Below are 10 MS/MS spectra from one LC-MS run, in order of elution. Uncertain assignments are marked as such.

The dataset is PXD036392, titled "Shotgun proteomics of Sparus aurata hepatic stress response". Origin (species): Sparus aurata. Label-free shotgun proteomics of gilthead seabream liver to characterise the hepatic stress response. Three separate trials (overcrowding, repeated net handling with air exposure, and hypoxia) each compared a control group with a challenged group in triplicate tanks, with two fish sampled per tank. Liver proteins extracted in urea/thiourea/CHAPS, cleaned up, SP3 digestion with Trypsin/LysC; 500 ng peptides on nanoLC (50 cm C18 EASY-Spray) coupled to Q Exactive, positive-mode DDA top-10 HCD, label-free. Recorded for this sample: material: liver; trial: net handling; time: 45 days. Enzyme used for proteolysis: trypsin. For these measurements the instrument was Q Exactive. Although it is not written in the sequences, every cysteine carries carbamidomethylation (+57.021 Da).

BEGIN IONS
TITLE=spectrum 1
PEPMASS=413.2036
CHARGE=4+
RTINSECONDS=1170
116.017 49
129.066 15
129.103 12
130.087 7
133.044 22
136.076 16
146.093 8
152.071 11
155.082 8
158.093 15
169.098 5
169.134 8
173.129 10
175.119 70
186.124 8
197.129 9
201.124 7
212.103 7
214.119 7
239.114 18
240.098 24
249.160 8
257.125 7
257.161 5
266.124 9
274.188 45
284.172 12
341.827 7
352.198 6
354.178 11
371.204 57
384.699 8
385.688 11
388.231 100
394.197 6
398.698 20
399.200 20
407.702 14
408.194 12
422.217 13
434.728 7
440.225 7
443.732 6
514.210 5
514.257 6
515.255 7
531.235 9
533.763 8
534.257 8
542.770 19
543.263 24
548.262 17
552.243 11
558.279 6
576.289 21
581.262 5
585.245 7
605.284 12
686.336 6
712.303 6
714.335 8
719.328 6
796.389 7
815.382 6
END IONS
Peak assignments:
175.12  y1 +R
274.19  y2 +V
388.23  y3 +N
548.26  y4 +C
605.28  y5 +G
719.33  y6 +N
257.13  b2 +QQ
158.09  y1-17
257.16  y2-17
371.20  y3-17
531.24  y4-17
266.12  y4-17^2
239.11  b2-18
240.10  b2-17
352.20  b3-18
576.29  b5-18
714.34  b6-17
815.38  b7-17
407.70  b7-18^2
408.19  b7-17^2
514.26  b9-18^2
542.77  b10-18^2
543.26  b10-17^2
173.13  internal-LS-28
186.12  internal-VN-28
201.12  internal-LS
214.12  internal-VN
133.04  immonium C(cam)
Peptide: QQLSHHTVNGCNVR (99%)
PTMs: only the fixed ones | Chemical formula: C66H108N26O22S | Observed mass: 1648.785 Da | Stretches of unproven order: L3-V8

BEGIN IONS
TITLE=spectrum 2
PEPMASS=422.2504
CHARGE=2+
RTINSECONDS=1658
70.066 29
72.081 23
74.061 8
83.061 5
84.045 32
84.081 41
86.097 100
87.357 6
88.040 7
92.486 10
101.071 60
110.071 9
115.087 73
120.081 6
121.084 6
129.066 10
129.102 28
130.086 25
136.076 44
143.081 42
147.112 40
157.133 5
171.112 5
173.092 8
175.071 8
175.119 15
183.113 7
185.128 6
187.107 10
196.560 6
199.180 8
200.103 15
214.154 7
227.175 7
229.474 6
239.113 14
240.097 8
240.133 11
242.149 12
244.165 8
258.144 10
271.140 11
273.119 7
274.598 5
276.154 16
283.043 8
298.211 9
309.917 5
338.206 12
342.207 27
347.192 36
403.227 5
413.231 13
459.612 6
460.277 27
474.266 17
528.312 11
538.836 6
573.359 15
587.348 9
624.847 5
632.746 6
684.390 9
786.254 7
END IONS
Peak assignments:
147.11  y1 +K
276.15  y2 +E
347.19  y3 +A
460.28  y4 +L
573.36  y5 +L
143.08  b2 +AA
271.14  b3 +Q
129.10  y1-18
130.09  y1-17
258.14  y2-18
684.39  y6-17
342.21  y6-18^2
115.09  a2
157.13  internal-LA-28
185.13  internal-LA
199.18  internal-LL-28
200.10  internal-AQ
214.15  internal-QL-28
227.18  internal-LL
242.15  internal-QL
298.21  internal-LLA
84.05  immonium E-18
84.08  immonium K-17
86.10  immonium L/I
101.07  immonium Q
Peptide: AAQLLAEK (99%)
PTMs: none | Chemical formula: C37H66N10O12 | Observed mass: 842.486 Da | Stretches of unproven order: none

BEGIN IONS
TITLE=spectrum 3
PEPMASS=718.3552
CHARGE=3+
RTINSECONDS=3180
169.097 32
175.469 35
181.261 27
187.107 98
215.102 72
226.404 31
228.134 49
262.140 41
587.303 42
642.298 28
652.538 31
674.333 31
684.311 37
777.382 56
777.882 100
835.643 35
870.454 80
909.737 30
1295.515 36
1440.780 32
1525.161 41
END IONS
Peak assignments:
262.14  y2 +DK
587.30  y5 +PEV
674.33  y6 +S
870.45  y8 +PV
777.38  y15^2
215.10  b2 +DV
642.30  b13^2
187.11  a2
169.10  internal-AP
228.13  internal-VQ
777.88  y15^2+i
Peptide: DVVQSAPAYGSAHPVSPEVDK (90%)
PTMs: none | Chemical formula: C94H145N25O33 | Observed mass: 2152.044 Da | Stretches of unproven order: D1-V2, V3-A6, P7-H13, P14-V15, P17-V19, D20-K21

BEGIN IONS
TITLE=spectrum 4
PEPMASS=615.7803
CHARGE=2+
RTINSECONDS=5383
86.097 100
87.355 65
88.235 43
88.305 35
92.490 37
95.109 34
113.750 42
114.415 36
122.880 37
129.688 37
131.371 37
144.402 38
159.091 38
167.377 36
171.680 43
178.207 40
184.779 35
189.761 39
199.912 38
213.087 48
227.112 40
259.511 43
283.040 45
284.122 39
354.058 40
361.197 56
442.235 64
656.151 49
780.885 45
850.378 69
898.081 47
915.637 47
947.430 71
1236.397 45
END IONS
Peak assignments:
361.20  y2 +WR
850.38  y6
947.43  y7 +P
213.09  b2 +DP
284.12  b3 +A
159.09  immonium W
Peptide: DPAPTSWDWR (90%)
PTMs: none | Chemical formula: C56H75N15O17 | Observed mass: 1229.546 Da | Stretches of unproven order: D1-P2, T5-D8, W9-R10

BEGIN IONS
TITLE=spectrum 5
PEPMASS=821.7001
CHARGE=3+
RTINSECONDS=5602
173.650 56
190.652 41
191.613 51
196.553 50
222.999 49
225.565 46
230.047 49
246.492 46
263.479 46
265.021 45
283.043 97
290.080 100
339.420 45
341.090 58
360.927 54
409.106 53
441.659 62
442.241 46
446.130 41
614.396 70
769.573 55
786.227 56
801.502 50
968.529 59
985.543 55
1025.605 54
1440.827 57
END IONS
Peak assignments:
614.40  y6
985.54  y9 +QDQ
290.08  b2 +EC
968.53  y9-17
Peptide: ECCEFMQQHLDQDQGLVLGR (60%)
Observed mass: 2462.078 Da

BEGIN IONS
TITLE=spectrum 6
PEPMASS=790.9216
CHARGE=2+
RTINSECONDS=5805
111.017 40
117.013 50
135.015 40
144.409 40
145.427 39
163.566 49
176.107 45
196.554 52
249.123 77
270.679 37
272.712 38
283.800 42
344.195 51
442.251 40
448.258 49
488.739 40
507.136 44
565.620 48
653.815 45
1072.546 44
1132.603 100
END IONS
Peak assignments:
448.26  y4
1132.60  y11
249.12  b2 +FT
344.20  b3-18
Peptide: FTISPSTTQVAGIMK (60%)
Observed mass: 1579.829 Da

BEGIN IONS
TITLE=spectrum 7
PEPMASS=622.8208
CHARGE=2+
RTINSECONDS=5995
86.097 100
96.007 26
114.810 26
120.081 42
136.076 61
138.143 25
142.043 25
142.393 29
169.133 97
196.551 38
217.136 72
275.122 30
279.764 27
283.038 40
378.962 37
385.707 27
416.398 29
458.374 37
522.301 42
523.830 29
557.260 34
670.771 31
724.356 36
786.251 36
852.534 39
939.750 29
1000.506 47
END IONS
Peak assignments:
522.30  y4
724.36  y6 +SD
1000.51  y8 +YL
217.14  a2
86.10  immonium L/I
136.08  immonium Y
Peptide: IMYLSDAYLR (90%)
PTMs: none | Chemical formula: C57H89N13O16S | Observed mass: 1243.627 Da | Stretches of unproven order: I1-M2, Y3-L4, S5-D6, A7-R10

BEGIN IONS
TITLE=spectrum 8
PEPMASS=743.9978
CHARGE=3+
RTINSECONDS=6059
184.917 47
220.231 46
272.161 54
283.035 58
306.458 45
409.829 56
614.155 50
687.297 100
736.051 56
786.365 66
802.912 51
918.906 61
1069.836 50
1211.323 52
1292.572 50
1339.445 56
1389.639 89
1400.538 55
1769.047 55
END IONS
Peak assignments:
687.30  y5
786.37  y6 +V
1292.57  y11
1389.64  y12 +P
272.16  internal-GLT
Peptide: FGLTDFCPNSGTFVSCHQR (60%)
Observed mass: 2228.972 Da

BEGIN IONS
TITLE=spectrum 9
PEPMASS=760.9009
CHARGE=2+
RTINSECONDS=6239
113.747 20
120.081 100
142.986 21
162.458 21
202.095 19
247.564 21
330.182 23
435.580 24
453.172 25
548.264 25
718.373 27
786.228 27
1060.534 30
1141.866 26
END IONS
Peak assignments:
548.26  y5
718.37  y7 +AV
1060.53  y10 +NDL
330.18  b3-18
120.08  immonium F
Peptide: LSFINDLAVTQDGK (60%)
Observed mass: 1519.787 Da

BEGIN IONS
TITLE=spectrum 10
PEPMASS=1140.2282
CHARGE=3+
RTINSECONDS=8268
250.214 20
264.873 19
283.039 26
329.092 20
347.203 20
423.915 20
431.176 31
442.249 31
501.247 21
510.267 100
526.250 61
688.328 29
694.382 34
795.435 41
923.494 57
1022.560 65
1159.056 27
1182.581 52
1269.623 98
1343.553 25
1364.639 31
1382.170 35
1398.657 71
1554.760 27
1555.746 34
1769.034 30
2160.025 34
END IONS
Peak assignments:
347.20  y3 +ATR
510.27  y4 +Y
694.38  y6 +AI
795.44  y7 +T
923.49  y8 +Q
1022.56  y9 +V
1182.58  y10 +C
1269.62  y11 +S
1398.66  y12 +E
1554.76  y14 +GV
431.18  b4
526.25  b5-18
Peptide: SVEDLLGAQPHITIECTGVESCVQTAIYATR (90%)
PTMs: only the fixed ones | Chemical formula: C145H236N40O51S2 | Observed mass: 3417.663 Da | Stretches of unproven order: S1-D4, L5-T17, G18-V19, A26-I27, A29-R31